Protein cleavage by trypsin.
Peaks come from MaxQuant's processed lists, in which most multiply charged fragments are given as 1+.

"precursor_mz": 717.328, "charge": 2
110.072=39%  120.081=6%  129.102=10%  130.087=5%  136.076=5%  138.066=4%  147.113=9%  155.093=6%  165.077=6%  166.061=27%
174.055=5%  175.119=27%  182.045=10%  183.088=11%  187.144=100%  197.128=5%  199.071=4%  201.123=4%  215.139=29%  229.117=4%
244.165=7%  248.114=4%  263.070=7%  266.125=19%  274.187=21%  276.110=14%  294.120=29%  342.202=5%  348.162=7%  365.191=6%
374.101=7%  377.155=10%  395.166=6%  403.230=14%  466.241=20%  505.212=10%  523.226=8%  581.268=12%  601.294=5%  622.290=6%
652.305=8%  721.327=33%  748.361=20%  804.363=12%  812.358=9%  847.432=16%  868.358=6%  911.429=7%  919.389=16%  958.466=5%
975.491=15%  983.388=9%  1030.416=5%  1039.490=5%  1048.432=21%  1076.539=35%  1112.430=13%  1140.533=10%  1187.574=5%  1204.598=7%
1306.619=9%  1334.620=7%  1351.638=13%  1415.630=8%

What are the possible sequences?
(fo)-HQTQVFM(ox)DEVR (0.90)

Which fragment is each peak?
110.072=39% [imm(H)]  120.081=6% [imm(F)]  129.102=10% [?]  130.087=5% [?]  136.076=5% [?]  138.066=4% [a1]  147.113=9% [?]  155.093=6% [?]  165.077=6% [?]  166.061=27% [b1]
174.055=5% [?]  175.119=27% [y1]  182.045=10% [?]  183.088=11% [?]  187.144=100% [?]  197.128=5% [?]  199.071=4% [?]  201.123=4% [?]  215.139=29% [?]  229.117=4% [?]
244.165=7% [?]  248.114=4% [?]  263.070=7% [?]  266.125=19% [a2]  274.187=21% [y2]  276.110=14% [b2-18]  294.120=29% [b2]  342.202=5% [?]  348.162=7% [?]  365.191=6% [?]
374.101=7% [?]  377.155=10% [b3-18]  395.166=6% [b3]  403.230=14% [y3]  466.241=20% [?]  505.212=10% [b4-18]  523.226=8% [b4]  581.268=12% [?]  601.294=5% [y5-64]  622.290=6% [b5]
652.305=8% [?]  721.327=33% [?]  748.361=20% [y6-64]  804.363=12% [?]  812.358=9% [y6]  847.432=16% [y7-64]  868.358=6% [?]  911.429=7% [y7]  919.389=16% [?]  958.466=5% [?]
975.491=15% [y8-64]  983.388=9% [?]  1030.416=5% [?]  1039.490=5% [y8]  1048.432=21% [?]  1076.539=35% [y9-64]  1112.430=13% [?]  1140.533=10% [y9]  1187.574=5% [?]  1204.598=7% [y10-64]
1306.619=9% [?]  1334.620=7% [?]  1351.638=13% [?]  1415.630=8% [?]

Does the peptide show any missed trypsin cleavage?
The peptide contains none.

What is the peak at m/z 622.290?
The peak at m/z 622.290 comes from b5, that is, the first 5 residues (HQTQV), charge 1+.

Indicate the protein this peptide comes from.
Eukaryotic translation initiation factor 3 subunit L (LOC118272766, A0A2H1X138, Spodoptera frugiperda), residues 413 to 423 (shared; other genes: 1).